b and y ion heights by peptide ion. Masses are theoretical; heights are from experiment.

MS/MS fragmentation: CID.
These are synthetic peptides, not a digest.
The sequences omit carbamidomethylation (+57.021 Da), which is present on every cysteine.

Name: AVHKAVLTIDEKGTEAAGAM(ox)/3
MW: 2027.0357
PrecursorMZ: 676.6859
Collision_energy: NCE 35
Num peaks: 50
237.0903 4 y2
254.1555 1 b5++
294.1118 17 y3
303.6897 1 b6++
308.1717 1 b3
360.2318 1 b7++
365.1489 13 y4
410.7556 1 b8++
426.2000 1 y9++
436.1860 13 y5
436.2667 13 b4
467.2976 6 b9++
490.7213 1 y10++
507.3038 1 b5
524.8111 6 b10++
548.2348 2 y11++
565.2286 6 y6
589.3324 6 b11++
604.7768 2 y12++
606.3722 5 b6
653.3799 8 b12++
655.3007 7 y13++
666.2763 1 y7
681.8906 1 b13++
711.8427 2 y14++
719.4563 6 b7
723.2978 8 y8
732.4145 10 b14++
761.3769 1 y15++
796.8954 52 y16++
796.9358 52 b15++
820.5040 3 b8
832.4543 64 b16++
851.3928 4 y9
860.9429 1 y17++
867.9729 85 b17++
896.4836 50 b18++
932.0021 100 b19++
979.0066 1 y19++
980.4354 2 y10
1048.6150 4 b10
1095.4623 4 y11
1177.6576 2 b11
1208.5464 1 y12
1305.7526 1 b12
1309.5940 1 y13
1362.7739 1 b13
1422.6781 1 y14
1592.7836 1 y16
1592.8643 1 b15

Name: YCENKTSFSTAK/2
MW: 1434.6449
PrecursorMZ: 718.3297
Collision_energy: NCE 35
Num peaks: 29
218.1499 5 y2
319.1976 11 y3
320.6687 1 y6++
324.1013 31 b2
371.1925 2 y7++
406.2296 20 y4
435.2400 1 y8++
442.1844 1 b7++
453.1439 18 b3
492.2614 3 y9++
553.2980 19 y5
556.7828 6 y10++
559.2346 3 b9++
567.1868 12 b4
609.7584 3 b10++
636.7981 93 y11++
640.3301 48 y6
695.2817 18 b5
741.3777 100 y7
796.3294 17 b6
869.4727 37 y8
883.3615 7 b7
983.5156 67 y9
1030.4298 18 b8
1112.5582 87 y10
1117.4619 7 b9
1218.5095 8 b10
1272.5889 8 y11
1289.5466 16 b11

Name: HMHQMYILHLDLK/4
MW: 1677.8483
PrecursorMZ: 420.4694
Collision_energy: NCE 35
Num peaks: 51
130.6021 1 y2++
135.0570 1 b2++
136.0600 1 b3+++
147.1128 2 y1
178.7462 1 b4+++
188.1155 1 y3++
203.5864 1 b3++
209.1271 1 y5+++
222.4264 1 b5+++
246.8218 1 y6+++
260.1969 21 y2
267.6157 6 b4++
269.1067 2 b2
276.7809 1 b6+++
284.5165 1 y7+++
313.1870 1 y5++
314.4755 1 b7+++
333.1360 3 b5++
338.8709 1 y8+++
352.1702 1 b8+++
369.7291 1 y6++
375.2238 1 y3
382.5511 1 y9+++
397.8565 6 b9+++
406.1656 5 b3
414.6676 1 b6++
425.2373 1 y10+++
426.2711 1 y7++
435.5512 1 b10+++
470.9236 3 y11+++
471.2097 3 b7++
473.8935 100 b11+++
488.3079 3 y4
507.8028 6 y8++
511.5882 3 b12+++
527.7517 3 b8++
534.2242 1 b4
573.3230 2 y9++
596.2811 2 b9++
625.3668 1 y5
637.3523 1 y10++
652.8232 1 b10++
665.2646 1 b5
710.3367 2 b11++
738.4509 1 y6
771.4020 1 y12++
828.3280 1 b6
851.5349 1 y7
941.4120 1 b7
1014.5983 1 y8
1054.4961 1 b8

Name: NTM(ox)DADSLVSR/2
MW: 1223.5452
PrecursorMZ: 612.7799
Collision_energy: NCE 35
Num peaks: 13
175.1190 4 y1
216.0979 22 b2
262.1510 78 y2
281.1714 1 y5++
361.2194 62 y3
363.1333 13 b3
374.2034 1 y7++
474.3035 27 y4
478.1602 16 b4
505.2346 71 y9++
549.1973 26 b5
555.7584 100 y10++
561.3355 76 y5

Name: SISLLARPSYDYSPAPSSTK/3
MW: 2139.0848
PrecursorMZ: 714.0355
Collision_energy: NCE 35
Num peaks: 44
201.1234 1 b2
248.1605 1 y2
260.1423 1 y5++
288.1554 4 b3
335.1925 1 y3
344.1872 20 y7++
371.2345 2 b7++
387.7032 8 y8++
401.2395 4 b4
419.7609 1 b8++
422.2245 1 y4
463.2769 4 b9++
469.2349 3 y9++
514.3235 9 b5
519.2773 19 y5
526.7484 1 y10++
544.8086 3 b10++
585.3607 5 b6
590.3144 6 y6
602.3220 6 b11++
608.2800 2 y11++
683.8537 51 b12++
687.3672 100 y7
700.3224 56 y13++
727.3698 59 b13++
741.4617 36 b7
774.3992 36 y8
778.3730 35 y14++
811.4147 20 b15++
838.5145 1 b8
859.9410 1 b16++
870.4336 57 y16++
925.5466 2 b9
937.4625 7 y9
946.9731 1 b18++
1052.4895 3 y10
1088.6099 3 b10
1203.6368 7 b11
1215.5529 1 y11
1302.5848 1 y12
1366.7002 3 b12
1399.6376 2 y13
1453.7322 7 b13
1621.8220 1 b15

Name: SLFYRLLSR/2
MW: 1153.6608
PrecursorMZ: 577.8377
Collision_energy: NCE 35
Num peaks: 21
175.1190 31 y1
201.1234 33 b2
262.1510 33 y2
322.7137 3 y5++
334.1818 1 b5++
348.1918 28 b3
375.2350 33 y3
404.2454 16 y6++
447.2658 4 b7++
477.7796 38 y7++
488.3191 100 y4
511.2551 5 b4
534.3217 17 y8++
644.4202 4 y5
667.3562 42 b5
780.4403 32 b6
807.4835 9 y6
893.5244 82 b7
954.5519 8 y7
980.5564 91 b8
1067.6360 1 y8

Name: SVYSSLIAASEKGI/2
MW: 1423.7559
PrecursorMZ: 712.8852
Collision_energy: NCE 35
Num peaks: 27
317.2183 13 y3
350.1711 7 b3
437.2031 4 b4
446.2609 20 y4
451.2713 3 y9++
524.2351 36 b5
533.2930 73 y5
538.3033 3 y11++
604.3301 62 y6
618.8271 42 b12++
619.8350 63 y12++
637.3192 50 b6
647.3379 100 b13++
669.3692 14 y13++
675.3672 85 y7
750.4033 45 b7
788.4512 43 y8
821.4404 27 b8
892.4775 42 b9
901.5353 17 y9
979.5095 13 b10
988.5673 12 y10
1075.5994 14 y11
1108.5521 13 b11
1236.6471 46 b12
1238.6627 19 y12
1293.6685 39 b13

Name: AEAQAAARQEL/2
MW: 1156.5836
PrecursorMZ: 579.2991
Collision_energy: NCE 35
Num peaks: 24
201.0870 7 b2
261.1445 2 y2
272.1241 7 b3
344.1928 1 y6++
379.7114 1 y7++
385.2012 1 b8++
389.2031 5 y3
400.1827 7 b4
443.7407 3 y8++
449.2305 7 b9++
471.2198 17 b5
479.2592 22 y9++
513.7518 100 b10++
542.2569 13 b6
545.3042 23 y4
613.2940 13 b7
616.3413 27 y5
687.3784 28 y6
758.4155 24 y7
769.3951 18 b8
886.4741 5 y8
897.4537 14 b9
957.5112 6 y9
1026.4963 2 b10

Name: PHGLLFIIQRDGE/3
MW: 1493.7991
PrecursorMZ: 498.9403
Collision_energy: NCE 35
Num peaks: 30
148.0604 2 y1
203.1159 1 b4++
205.0819 3 y2
235.1190 1 b2
259.6579 1 b5++
292.1404 1 b3
302.6379 11 y5++
320.1089 10 y3
333.1921 14 b6++
359.1799 67 y6++
389.7342 90 b7++
415.7220 30 y7++
446.2762 84 b8++
476.2100 40 y4
489.2562 15 y8++
510.3055 18 b9++
518.3085 7 b5
588.3560 56 b10++
602.3402 1 y10++
604.2686 100 y5
645.8695 24 b11++
665.3770 52 b6
674.3802 24 b12++
699.3804 13 y12++
717.3526 51 y6
778.4610 71 b7
830.4366 4 y7
891.5451 7 b8
977.5051 1 y8
1019.6036 1 b9